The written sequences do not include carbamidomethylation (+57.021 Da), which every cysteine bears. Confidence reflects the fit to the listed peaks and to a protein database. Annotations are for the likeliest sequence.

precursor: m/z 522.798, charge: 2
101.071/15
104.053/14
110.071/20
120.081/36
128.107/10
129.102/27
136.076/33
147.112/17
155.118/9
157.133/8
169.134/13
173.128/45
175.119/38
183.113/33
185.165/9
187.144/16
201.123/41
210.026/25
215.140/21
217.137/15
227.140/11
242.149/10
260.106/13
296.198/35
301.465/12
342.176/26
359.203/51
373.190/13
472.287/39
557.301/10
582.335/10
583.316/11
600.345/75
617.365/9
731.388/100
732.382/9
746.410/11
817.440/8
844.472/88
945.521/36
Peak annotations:
175.119  y1 +R
359.203  y3 +PS
472.287  y4 +L
600.345  y5 +Q
731.388  y6 +M
844.472  y7 +L
945.521  y8 +T
201.123  b2 +VT
342.176  y3-17
582.335  y5-18
583.316  y5-17
183.113  b2-18
296.198  b3-18
173.128  a2
187.144  internal TL-28
215.140  internal TL
242.149  internal QL
260.106  internal MQ
373.190  internal LMQ
101.071  immonium Q
104.053  immonium M
Match: VTLMQLPSR, 0.99
Intensity explained: 71% | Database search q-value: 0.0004

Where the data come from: The sample originates from Sus scrofa domesticus. Digestion of the proteins employed trypsin. Tandem mass spectra were obtained on Q Exactive HF by means of HCD fragmentation.